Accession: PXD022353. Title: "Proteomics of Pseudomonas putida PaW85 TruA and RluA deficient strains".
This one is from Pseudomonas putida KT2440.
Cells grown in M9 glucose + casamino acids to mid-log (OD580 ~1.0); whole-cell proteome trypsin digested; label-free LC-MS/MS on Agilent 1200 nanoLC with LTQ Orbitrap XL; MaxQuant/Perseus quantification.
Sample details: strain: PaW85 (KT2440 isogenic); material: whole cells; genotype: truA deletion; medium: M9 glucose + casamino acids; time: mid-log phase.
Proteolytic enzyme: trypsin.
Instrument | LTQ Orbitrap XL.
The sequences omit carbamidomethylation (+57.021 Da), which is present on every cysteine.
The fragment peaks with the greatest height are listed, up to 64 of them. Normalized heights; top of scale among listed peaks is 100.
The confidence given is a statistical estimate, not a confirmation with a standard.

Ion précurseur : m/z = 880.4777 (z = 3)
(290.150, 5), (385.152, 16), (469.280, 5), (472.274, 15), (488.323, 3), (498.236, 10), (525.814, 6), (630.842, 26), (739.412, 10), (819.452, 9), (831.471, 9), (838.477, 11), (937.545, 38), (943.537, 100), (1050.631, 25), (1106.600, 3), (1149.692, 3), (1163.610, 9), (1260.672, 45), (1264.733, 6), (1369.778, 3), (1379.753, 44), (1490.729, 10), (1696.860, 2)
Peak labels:
488.323,y4
943.537,y8
472.274,y8(2+)
1106.600,y9 +Y
1163.610,y10 +G
1260.672,y11 +P
630.842,y11(2+)
1490.729,y13 +DD
739.412,b7
838.477,b8 +V
937.545,b9 +V
469.280,b9(2+)
1050.631,b10 +L
525.814,b10(2+)
1149.692,b11 +V
1264.733,b12 +D
1379.753,b13 +D
1696.860,b16 +PGY
Likeliest peptide: TLVRPGDVVLVDDPGYPNLMSILR
Est. probability: 90%
Monoisotopic mass: 2638.4153 Da
Bond coverage: 11 of 23
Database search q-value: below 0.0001
Protein's organism: Pseudomonas putida